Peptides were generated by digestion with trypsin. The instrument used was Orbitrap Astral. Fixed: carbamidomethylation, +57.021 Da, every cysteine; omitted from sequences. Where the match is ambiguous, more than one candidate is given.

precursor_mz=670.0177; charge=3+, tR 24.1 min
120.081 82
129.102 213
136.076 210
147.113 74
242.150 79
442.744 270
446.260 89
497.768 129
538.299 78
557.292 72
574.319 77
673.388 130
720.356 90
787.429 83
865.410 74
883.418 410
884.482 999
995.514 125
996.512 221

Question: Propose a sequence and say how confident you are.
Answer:
#1 VKEFTDYIQPNVQVAEK (prob. 0.99)

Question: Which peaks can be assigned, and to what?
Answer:
- y1, 147.113
- y4, 446.260
- y5, 574.319
- y6, 673.388
- y7, 787.429
- y8, 884.482
- y8(2+), 442.744
- b6, 720.356
- b7, 883.418
- y1-18, 129.102
- y5-17, 557.292
- y9-17, 995.514
- y9-18(2+), 497.768
- b7-18, 865.410
- IQ internal, 242.150
- PNVQV internal, 538.299
- Imm-F, 120.081
- Imm-Y, 136.076

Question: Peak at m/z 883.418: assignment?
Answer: That peak, m/z 883.418, is b7: the first 7 residues (VKEFTDY), charge 1+.

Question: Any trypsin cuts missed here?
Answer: 1, after K2.